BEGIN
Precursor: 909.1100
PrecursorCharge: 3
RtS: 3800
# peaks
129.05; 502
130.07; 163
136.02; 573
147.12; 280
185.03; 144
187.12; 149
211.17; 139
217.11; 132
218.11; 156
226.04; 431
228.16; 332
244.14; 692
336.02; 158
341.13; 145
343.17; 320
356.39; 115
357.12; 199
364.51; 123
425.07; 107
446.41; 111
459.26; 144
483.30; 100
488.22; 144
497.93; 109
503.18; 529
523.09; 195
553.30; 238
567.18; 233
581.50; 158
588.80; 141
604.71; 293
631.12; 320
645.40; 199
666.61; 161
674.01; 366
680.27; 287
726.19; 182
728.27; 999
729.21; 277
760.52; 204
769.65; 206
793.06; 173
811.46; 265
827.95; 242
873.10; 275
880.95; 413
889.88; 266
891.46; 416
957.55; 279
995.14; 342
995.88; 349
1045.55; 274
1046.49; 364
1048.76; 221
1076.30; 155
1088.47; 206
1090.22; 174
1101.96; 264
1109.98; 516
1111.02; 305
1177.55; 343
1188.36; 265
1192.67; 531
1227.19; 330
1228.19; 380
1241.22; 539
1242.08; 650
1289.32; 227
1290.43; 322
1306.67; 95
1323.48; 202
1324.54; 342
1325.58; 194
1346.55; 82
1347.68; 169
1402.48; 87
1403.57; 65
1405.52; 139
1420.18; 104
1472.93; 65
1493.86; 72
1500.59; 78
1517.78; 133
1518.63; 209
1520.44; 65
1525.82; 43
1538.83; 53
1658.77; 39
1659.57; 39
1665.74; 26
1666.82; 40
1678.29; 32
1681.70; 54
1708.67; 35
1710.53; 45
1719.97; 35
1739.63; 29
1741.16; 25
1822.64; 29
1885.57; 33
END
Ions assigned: 129.05 (y1-H2O); 136.02 (immonium Y); 147.12 (y1); 218.11 (y2); 228.16 (b2); 503.18 (y5); 604.71 (y11 2+); 631.12 (y6); 645.40 (b11 2+); 728.27 (y7); 729.21 (y7 13C); 769.65 (y14 2+); 1045.55 (y10); 1188.36 (b10); 1289.32 (b11); 1290.43 (b23 2+); 1306.67 (y23 2+); 1323.48 (y12); 1402.48 (b12); 1403.57 (b12 13C); 1500.59 (b13-NH3)
Possible peptides: {"LNAEEDRNMDTIDYGFLPKPTSAK": "confident, 99%"}
Theoretical neutral mass: 2724.3065 Da; Precursor mass error: +0.6 ppm; Bonds covered: 12 of 23; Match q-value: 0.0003; Neutral mass: 2724.308 Da; Order not shown by the fragments: A3-D10, G15-L17, P20-S22

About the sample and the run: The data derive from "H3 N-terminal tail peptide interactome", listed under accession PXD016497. The biological material was derived from Xenopus laevis. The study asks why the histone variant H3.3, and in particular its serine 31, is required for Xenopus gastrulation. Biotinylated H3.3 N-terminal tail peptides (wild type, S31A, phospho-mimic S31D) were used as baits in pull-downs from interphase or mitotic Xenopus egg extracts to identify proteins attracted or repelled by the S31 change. Recorded for this sample: material: egg extract; extract: biotinylated H3.3 N-terminal tail peptide pull-down, streptavidin beads. The sample was digested using trypsin. Acquired on Orbitrap Fusion with HCD. The fragment scans are low resolution (about ±0.5 m/z).